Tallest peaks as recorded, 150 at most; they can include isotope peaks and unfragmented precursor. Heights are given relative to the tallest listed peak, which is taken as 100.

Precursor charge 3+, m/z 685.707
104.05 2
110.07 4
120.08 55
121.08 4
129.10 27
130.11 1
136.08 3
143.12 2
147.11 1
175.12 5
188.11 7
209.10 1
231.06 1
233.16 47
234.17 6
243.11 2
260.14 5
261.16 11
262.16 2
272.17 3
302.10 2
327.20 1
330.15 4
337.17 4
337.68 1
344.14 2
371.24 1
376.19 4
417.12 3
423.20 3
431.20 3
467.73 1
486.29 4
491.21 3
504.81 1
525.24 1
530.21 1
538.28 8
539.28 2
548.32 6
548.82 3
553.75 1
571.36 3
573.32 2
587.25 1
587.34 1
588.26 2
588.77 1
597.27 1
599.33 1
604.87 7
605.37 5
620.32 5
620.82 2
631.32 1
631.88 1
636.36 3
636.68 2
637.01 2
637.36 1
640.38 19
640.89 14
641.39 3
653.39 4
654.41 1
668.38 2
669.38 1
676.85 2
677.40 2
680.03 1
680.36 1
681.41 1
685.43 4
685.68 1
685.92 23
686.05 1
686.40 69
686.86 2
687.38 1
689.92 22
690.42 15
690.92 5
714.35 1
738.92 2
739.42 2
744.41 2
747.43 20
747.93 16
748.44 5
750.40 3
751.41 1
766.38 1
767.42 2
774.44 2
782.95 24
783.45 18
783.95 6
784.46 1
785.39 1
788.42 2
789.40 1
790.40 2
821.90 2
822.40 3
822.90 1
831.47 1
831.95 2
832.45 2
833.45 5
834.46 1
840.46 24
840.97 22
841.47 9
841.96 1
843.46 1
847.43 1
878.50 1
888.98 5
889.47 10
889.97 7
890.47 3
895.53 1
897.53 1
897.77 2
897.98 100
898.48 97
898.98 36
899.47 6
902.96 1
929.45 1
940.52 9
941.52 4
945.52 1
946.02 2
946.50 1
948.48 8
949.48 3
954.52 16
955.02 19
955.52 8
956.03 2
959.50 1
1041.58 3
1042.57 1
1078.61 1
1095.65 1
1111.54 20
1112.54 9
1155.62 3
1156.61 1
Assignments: y(1) +R 175.12, y(5) 653.39, y(5)²⁺ 327.20, y(6) +N 767.42, y(7) +K 895.53, y(8)²⁺ +L 504.81, y(9) +S 1095.65, y(9)²⁺ 548.32, y(10)²⁺ +L 604.87, y(11)²⁺ +A 640.38, y(12)²⁺ +V 689.92, y(13)²⁺ +D 747.43, y(14)²⁺ +A 782.95, y(15)²⁺ +D 840.46, y(16)²⁺ +D 897.98, y(17)²⁺ +L 954.52, y(17)³⁺ 636.68, b(2) +FL 261.16, b(3) +D 376.19, b(4) +D 491.21, y(5)-NH3 636.36, y(7)-NH3 878.50, y(9)-NH3 1078.61, y(13)-NH3²⁺ 738.92, y(14)-NH3²⁺ 774.44, y(15)-NH3²⁺ 831.95, y(16)-H2O²⁺ 888.98, y(16)-NH3²⁺ 889.47, y(17)-H2O²⁺ 945.52, b(15)-NH3²⁺ 790.40, a(2) 233.16, p-NH3³⁺ 680.03, int DD 231.06, int DDA 302.10, int LDD 344.14, int DDAD 417.12, Imm-F 120.08, Imm-F+i 121.08, a(2)+i 234.17, b(2)+i 262.16, y(9)²⁺+i 548.82, y(10)²⁺+i 605.37, y(17)³⁺+i 637.01, y(11)²⁺+i 640.89, y(11)²⁺+2i 641.39, p-NH3³⁺+i 680.36, y(12)²⁺+i 690.42, y(12)²⁺+2i 690.92, y(13)-NH3²⁺+i 739.42, y(13)²⁺+i 747.93, y(13)²⁺+2i 748.44, y(14)²⁺+i 783.45, y(14)²⁺+2i 783.95, y(14)²⁺+3i 784.46, y(15)-NH3²⁺+i 832.45, y(15)²⁺+i 840.97, y(15)²⁺+2i 841.47, y(16)-NH3²⁺+i 889.97, y(16)-NH3²⁺+2i 890.47, y(16)²⁺+i 898.48, y(16)²⁺+2i 898.98, y(16)²⁺+3i 899.47, y(17)-H2O²⁺+i 946.02, y(17)²⁺+i 955.02, y(17)²⁺+2i 955.52, y(17)²⁺+3i 956.03
Peptide call: FLDDADVALSLKNPPRQR
Est. probability: 99%
PTMs: none | Formula: C90H147N27O28 | Theoretical neutral mass: 2054.0909 Da | Share of listed intensity explained: 69% | Backbone bonds with an ion: 14 of 17 | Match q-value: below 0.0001 | From protein: Pseudouridine synthase (Amuc_0242, B2UMD6) | Location: 230-247 | Neutral mass: 2054.099 Da | Stretches of unproven order: P14-Q17
Likely interfering peptide: MKYDFDTVVPR/2 at m/z 685.84, with b(2) 260.14, y(2) 272.17, y(3) 371.24, b(3) 423.20, y(5) 571.36, y(7) 833.45, y(8) 948.48, y(9) 1111.54

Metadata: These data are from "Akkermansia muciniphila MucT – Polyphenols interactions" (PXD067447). The sample was taken from Akkermansia muciniphila ATCC BAA-835. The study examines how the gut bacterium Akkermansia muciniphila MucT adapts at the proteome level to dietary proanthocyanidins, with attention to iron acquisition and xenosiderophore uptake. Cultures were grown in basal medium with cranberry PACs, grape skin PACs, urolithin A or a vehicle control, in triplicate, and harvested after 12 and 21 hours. The sample: strain: MucT (ATCC BAA-835); material: cells; medium: basal medium; treatment: vehicle control; time: 21 h. Proteins were digested with trypsin. The measurements used Orbitrap Exploris 480 as the mass spectrometer and HCD for fragmentation.